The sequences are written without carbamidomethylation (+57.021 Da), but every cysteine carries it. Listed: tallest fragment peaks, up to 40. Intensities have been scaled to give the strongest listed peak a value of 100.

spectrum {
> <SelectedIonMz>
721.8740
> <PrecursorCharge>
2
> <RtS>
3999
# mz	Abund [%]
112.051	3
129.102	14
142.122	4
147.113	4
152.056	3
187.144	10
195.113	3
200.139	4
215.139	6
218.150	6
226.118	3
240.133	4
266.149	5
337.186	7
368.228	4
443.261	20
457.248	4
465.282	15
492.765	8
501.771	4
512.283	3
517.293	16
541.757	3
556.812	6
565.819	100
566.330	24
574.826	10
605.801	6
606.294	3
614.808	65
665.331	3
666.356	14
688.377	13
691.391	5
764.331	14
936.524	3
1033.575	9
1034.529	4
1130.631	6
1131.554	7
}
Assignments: 147.113 is y1; 218.150 is y2; 443.261 is y4; 764.331 is y7; 1131.554 is y11; 614.808 is y12++; 665.331 is y13++; 215.139 is b2; 129.102 is y1-H2O; 200.139 is y2-H2O; 512.283 is y5-H3PO4; 666.356 is y7-H3PO4; 936.524 is y10-H3PO4; 1033.575 is y11-H3PO4; 517.293 is y11-H3PO4++; 1130.631 is y12-H3PO4; 565.819 is y12-H3PO4++; 605.801 is y12-H2O++; 606.294 is y12-NH3++; 187.144 is a2; 195.113 is int. PP; 226.118 is int. PQ; 240.133 is int. PAA; 266.149 is int. PPA; 337.186 is int. PPAA; 368.228 is int. PAAK; 465.282 is int. PPAAK
Hits:
* ITPPAAKPGS[+79.9663]PQAK, 0.99
PTMs: phosphorylation on S10; Formula: C61H104N17O21P; Error: +0.3 ppm; Explained intensity: 80%; Measured neutral mass: 1441.733 Da; Order not fixed by the main ion series: P4-K7, P8-S10, P11-Q12

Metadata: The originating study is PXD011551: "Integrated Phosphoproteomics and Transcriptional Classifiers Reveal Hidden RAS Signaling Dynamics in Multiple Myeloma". Sampled organism(s): Homo sapiens. Cells lysed in guanidine HCl, trypsin digested, desalted on C18, phosphopeptides enriched by Fe3+-IMAC; nanoLC 3.5 h gradient on C18, Q Exactive Plus, data-dependent HCD, label-free. Conditions of this sample: health: multiple myeloma; strain: AMO-1; extract: phosphopeptide enrichment (Fe3+-IMAC). Peptides were produced with trypsin as the protease. Setup: Q Exactive Plus, HCD.